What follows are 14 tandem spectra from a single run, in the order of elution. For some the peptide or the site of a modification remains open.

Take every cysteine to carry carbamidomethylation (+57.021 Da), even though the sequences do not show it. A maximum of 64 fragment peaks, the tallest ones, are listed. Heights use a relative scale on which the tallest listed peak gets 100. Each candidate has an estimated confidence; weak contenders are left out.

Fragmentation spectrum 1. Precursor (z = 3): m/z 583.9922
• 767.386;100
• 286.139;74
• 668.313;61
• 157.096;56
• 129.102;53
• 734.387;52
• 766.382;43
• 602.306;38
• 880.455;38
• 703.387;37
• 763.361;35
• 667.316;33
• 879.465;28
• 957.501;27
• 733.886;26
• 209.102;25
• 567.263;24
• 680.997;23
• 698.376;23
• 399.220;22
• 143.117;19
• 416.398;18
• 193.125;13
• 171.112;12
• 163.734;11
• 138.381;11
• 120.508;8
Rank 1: GVEITRVTKNNVTYR (moderate, 70%)
Peak labels:
• 767.386;100 none
• 286.139;74 b3
• 668.313;61 none
• 157.096;56 b2
• 129.102;53 a2
• 734.387;52 none
• 766.382;43 y6
• 602.306;38 none
• 880.455;38 none
• 703.387;37 none
• 763.361;35 none
• 667.316;33 none
• 879.465;28 none
• 957.501;27 none
• 733.886;26 none
• 209.102;25 none
• 567.263;24 none
• 680.997;23 none
• 698.376;23 b13-NH3++
• 399.220;22 b4
• 143.117;19 none
• 416.398;18 none
• 193.125;13 none
• 171.112;12 none
• 163.734;11 none
• 138.381;11 none
• 120.508;8 none

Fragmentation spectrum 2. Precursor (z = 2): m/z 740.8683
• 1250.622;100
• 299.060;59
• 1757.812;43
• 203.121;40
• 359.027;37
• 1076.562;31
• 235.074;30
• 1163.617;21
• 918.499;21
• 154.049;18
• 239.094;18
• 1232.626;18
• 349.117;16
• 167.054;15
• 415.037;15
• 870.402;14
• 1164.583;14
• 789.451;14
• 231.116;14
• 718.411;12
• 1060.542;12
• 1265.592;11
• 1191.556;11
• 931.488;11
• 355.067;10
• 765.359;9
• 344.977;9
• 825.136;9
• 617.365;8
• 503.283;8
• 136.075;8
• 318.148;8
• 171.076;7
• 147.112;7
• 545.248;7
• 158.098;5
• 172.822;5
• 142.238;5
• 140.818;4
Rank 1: MVSSGTEATLDTLR (very strong, 98%)
Peak labels:
• 1250.622;100 y12
• 299.060;59 none
• 1757.812;43 none
• 203.121;40 a2
• 359.027;37 none
• 1076.562;31 y10
• 235.074;30 none
• 1163.617;21 none
• 918.499;21 y8
• 154.049;18 none
• 239.094;18 none
• 1232.626;18 y12-H2O
• 349.117;16 none
• 167.054;15 none
• 415.037;15 none
• 870.402;14 none
• 1164.583;14 none
• 789.451;14 y7
• 231.116;14 b2
• 718.411;12 y6
• 1060.542;12 none
• 1265.592;11 none
• 1191.556;11 none
• 931.488;11 none
• 355.067;10 none
• 765.359;9 none
• 344.977;9 none
• 825.136;9 none
• 617.365;8 y5
• 503.283;8 none
• 136.075;8 none
• 318.148;8 b3
• 171.076;7 none
• 147.112;7 none
• 545.248;7 b6-H2O
• 158.098;5 none
• 172.822;5 none
• 142.238;5 none
• 140.818;4 none

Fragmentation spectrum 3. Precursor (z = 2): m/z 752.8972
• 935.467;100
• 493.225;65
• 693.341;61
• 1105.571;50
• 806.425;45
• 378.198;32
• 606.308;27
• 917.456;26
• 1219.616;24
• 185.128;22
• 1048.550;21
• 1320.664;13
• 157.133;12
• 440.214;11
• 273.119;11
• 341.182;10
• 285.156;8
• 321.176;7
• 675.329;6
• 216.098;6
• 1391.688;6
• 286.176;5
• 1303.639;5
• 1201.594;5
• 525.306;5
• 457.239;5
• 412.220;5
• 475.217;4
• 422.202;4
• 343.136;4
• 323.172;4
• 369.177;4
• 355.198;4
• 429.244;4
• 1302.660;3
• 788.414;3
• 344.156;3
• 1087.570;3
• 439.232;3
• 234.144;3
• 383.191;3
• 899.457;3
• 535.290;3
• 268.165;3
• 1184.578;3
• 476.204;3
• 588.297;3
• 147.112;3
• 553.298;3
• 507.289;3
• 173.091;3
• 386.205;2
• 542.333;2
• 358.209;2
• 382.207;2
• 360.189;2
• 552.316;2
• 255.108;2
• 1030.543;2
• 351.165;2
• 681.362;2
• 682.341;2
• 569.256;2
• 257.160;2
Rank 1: no peptide assigned

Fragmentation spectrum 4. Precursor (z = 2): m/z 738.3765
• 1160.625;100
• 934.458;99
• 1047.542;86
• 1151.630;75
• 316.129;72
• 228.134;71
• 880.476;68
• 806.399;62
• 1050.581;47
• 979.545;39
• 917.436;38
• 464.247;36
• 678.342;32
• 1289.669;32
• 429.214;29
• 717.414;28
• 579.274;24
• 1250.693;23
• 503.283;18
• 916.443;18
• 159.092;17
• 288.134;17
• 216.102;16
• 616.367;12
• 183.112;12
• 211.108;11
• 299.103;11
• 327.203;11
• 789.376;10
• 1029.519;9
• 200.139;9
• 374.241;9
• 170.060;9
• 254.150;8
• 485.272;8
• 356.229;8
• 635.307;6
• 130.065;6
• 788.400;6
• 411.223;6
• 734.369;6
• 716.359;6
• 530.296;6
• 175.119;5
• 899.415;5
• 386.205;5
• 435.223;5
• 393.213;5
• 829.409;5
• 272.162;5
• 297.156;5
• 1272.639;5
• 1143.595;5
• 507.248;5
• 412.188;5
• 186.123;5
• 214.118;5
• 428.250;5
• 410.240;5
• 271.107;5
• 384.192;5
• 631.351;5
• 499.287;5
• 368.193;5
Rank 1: WELLQQVDTSTR (very strong, 99%)
Organism: Homo sapiens
Peak labels:
• 1160.625;100 y10
• 934.458;99 y8
• 1047.542;86 y9
• 1151.630;75 none
• 316.129;72 b2
• 228.134;71 internal QV
• 880.476;68 none
• 806.399;62 y7
• 1050.581;47 none
• 979.545;39 none
• 917.436;38 y8-NH3
• 464.247;36 y4
• 678.342;32 y6
• 1289.669;32 y11
• 429.214;29 b3
• 717.414;28 none
• 579.274;24 y5
• 1250.693;23 none
• 503.283;18 none
• 916.443;18 y8-H2O
• 159.092;17 immonium W
• 288.134;17 a2
• 216.102;16 none
• 616.367;12 none
• 183.112;12 none
• 211.108;11 none
• 299.103;11 none
• 327.203;11 none
• 789.376;10 y7-NH3
• 1029.519;9 none
• 200.139;9 internal QV-CO
• 374.241;9 none
• 170.060;9 none
• 254.150;8 none
• 485.272;8 none
• 356.229;8 none
• 635.307;6 none
• 130.065;6 none
• 788.400;6 none
• 411.223;6 none
• 734.369;6 none
• 716.359;6 none
• 530.296;6 none
• 175.119;5 y1
• 899.415;5 none
• 386.205;5 none
• 435.223;5 none
• 393.213;5 none
• 829.409;5 none
• 272.162;5 none
• 297.156;5 none
• 1272.639;5 y11-NH3
• 1143.595;5 y10-NH3
• 507.248;5 none
• 412.188;5 none
• 186.123;5 none
• 214.118;5 none
• 428.250;5 none
• 410.240;5 none
• 271.107;5 none
• 384.192;5 none
• 631.351;5 none
• 499.287;5 none
• 368.193;5 none

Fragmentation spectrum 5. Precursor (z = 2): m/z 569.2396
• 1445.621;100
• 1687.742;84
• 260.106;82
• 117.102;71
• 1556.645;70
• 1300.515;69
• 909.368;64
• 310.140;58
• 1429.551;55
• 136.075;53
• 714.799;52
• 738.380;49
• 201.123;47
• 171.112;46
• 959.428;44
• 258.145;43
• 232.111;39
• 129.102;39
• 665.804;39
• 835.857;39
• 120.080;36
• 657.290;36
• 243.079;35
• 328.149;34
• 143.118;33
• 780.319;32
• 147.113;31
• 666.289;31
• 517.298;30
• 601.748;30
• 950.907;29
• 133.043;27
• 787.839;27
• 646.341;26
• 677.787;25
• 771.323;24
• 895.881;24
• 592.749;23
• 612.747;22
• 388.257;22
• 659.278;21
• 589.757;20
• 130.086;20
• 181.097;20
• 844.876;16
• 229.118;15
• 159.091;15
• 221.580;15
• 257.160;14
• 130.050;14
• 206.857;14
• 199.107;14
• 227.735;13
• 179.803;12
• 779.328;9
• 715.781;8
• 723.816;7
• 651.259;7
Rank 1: none found

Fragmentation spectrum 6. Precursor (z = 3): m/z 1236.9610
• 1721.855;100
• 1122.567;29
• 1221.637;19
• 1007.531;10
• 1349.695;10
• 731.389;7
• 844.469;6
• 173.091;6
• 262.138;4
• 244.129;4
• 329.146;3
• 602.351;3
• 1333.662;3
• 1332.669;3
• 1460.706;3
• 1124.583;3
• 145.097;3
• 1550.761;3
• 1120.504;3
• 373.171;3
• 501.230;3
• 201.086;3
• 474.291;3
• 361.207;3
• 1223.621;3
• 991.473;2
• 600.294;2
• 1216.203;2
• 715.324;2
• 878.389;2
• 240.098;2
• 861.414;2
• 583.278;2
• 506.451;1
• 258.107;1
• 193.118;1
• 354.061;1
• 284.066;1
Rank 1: unknown

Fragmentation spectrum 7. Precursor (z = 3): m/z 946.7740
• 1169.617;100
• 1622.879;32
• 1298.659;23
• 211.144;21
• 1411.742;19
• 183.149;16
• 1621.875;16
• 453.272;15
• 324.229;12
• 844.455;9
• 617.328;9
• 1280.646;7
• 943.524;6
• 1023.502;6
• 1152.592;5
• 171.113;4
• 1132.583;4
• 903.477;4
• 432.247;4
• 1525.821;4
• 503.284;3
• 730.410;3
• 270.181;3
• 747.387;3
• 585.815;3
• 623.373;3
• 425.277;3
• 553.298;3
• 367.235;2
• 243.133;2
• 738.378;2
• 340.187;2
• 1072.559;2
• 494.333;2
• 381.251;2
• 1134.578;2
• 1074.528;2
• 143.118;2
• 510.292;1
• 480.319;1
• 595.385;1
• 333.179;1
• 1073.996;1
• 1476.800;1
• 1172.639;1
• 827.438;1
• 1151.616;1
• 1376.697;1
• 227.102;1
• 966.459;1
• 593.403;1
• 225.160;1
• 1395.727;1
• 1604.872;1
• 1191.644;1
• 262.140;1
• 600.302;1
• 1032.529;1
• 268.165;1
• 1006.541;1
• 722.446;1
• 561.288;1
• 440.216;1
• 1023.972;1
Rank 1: not identified

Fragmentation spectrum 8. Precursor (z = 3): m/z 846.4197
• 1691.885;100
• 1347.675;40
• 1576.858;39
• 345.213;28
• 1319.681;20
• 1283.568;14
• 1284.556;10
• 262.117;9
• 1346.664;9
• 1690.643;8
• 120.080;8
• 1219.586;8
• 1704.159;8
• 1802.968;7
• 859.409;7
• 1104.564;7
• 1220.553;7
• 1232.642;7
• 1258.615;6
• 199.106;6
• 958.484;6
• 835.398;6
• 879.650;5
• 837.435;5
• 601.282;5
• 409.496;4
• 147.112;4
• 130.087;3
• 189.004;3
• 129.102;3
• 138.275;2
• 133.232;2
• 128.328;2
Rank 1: none found

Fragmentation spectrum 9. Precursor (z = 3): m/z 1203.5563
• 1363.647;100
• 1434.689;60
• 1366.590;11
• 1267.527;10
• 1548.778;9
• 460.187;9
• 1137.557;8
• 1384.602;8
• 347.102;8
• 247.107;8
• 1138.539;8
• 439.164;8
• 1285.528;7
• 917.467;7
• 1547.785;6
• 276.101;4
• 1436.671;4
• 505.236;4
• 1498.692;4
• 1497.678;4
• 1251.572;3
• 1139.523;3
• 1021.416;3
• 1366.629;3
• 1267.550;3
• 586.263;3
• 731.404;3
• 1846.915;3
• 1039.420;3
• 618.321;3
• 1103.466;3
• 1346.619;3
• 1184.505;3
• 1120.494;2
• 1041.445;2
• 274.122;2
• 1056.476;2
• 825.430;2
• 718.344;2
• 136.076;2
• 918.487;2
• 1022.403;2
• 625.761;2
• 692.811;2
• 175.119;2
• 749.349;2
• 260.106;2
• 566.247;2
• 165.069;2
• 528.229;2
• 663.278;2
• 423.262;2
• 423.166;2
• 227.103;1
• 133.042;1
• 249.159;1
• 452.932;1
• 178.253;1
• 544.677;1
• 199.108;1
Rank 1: unassigned

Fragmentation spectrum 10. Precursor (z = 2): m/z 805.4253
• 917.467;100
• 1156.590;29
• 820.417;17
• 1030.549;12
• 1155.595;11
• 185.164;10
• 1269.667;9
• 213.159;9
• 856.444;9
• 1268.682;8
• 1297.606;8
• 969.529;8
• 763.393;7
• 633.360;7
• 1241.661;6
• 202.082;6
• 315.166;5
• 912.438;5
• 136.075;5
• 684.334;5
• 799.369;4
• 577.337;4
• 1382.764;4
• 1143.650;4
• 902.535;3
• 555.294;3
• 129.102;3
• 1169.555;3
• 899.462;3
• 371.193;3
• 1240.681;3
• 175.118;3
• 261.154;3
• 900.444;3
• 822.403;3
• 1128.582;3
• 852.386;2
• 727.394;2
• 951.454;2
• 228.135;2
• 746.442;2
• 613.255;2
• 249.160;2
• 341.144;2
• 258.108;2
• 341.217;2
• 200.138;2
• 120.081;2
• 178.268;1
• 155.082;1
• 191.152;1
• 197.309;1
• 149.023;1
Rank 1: unassigned

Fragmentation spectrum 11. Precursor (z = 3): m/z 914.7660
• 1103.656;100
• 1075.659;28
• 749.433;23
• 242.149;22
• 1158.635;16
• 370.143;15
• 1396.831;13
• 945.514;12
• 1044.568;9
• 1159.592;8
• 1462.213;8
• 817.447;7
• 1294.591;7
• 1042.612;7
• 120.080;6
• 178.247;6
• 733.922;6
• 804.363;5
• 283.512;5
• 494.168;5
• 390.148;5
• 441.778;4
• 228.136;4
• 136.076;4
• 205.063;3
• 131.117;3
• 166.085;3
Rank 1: not identified

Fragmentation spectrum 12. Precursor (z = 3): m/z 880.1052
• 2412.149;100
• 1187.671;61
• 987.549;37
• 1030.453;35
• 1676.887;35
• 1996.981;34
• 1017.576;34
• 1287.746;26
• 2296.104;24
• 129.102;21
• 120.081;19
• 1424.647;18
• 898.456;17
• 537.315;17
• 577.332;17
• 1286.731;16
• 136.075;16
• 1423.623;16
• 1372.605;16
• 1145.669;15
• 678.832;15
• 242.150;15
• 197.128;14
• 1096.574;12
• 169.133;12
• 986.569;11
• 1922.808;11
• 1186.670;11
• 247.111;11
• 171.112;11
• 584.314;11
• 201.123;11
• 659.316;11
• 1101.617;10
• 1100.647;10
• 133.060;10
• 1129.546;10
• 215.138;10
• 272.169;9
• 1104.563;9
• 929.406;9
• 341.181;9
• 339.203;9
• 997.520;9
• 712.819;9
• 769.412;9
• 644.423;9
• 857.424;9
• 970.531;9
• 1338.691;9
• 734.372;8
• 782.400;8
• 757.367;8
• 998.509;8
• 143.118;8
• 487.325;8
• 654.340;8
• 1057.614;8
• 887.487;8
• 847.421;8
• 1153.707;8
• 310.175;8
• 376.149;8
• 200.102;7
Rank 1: unknown

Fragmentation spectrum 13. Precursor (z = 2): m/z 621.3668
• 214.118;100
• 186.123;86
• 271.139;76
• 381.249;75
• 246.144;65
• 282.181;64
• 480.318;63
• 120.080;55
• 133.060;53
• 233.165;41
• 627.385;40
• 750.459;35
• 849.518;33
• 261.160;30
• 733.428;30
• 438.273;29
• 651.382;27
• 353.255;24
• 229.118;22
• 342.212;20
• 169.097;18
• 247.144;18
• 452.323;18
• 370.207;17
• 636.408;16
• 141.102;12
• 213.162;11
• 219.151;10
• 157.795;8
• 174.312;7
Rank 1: unassigned

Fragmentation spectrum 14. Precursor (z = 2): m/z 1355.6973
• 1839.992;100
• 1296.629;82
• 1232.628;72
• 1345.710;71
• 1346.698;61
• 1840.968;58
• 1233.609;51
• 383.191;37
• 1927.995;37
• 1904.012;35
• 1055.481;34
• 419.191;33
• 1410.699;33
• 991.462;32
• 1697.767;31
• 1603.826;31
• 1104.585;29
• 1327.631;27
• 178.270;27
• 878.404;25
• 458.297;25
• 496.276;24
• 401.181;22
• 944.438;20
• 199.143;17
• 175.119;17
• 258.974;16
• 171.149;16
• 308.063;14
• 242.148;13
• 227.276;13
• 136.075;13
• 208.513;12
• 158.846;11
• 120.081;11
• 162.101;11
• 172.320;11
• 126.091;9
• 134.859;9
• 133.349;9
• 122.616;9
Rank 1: not identified

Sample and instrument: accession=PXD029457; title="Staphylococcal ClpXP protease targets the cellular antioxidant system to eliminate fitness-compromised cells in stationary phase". The sample is from Staphylococcus aureus. Protease for the digest: trypsin. Which instrument? Orbitrap Fusion Lumos.